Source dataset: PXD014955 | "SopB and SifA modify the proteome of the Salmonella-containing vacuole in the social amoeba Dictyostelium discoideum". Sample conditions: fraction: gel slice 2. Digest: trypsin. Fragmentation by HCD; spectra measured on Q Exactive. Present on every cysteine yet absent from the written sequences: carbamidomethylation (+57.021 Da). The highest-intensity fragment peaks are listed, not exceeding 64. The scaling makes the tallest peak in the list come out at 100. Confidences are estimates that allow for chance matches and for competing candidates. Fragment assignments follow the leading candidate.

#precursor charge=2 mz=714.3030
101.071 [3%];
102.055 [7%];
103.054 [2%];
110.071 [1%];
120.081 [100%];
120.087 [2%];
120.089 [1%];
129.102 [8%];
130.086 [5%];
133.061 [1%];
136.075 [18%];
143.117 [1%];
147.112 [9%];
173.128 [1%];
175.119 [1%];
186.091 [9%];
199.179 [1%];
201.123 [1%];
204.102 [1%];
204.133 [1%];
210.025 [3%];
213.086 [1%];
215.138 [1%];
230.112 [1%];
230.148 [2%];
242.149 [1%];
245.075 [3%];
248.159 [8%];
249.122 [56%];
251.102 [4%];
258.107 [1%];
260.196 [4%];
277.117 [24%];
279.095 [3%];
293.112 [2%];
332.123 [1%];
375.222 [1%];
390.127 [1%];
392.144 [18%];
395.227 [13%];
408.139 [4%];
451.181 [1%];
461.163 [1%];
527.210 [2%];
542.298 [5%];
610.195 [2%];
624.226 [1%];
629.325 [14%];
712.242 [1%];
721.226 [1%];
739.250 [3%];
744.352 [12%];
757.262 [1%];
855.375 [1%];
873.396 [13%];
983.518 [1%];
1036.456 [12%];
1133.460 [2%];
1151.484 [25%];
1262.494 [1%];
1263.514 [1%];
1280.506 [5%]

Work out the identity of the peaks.
147.11: y1 | 248.16: y2 | 395.23: y3 | 542.30: y4 | 629.33: y5 | 744.35: y6 | 873.40: y7 | 1036.46: y8 | 1151.48: y9 | 277.12: b2 | 392.14: b3 | 129.10: y1-H2O | 130.09: y1-NH3 | 230.15: y2-H2O | 249.12: a2 | 245.08: int. ED | 251.10: int. DY-CO | 279.10: int. DY | 293.11: int. YE | 390.13: int. EDY-H2O | 408.14: int. EDY | 102.06: Imm-E | 120.08: Imm-F | 136.08: Imm-Y

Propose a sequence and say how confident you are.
{"FEDYEDSFFTK": "99%"}

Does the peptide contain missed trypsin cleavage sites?
None.

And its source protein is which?
DOCK family protein (zizB, Q54CA8, Dictyostelium discoideum), residues 102 to 112.

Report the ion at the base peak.
Ion: Imm-F. m/z: 120.081. Corresponds to the immonium ion of phenylalanine.

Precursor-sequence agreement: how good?
A theoretical m/z of 714.3037 puts the error at -1.0 ppm.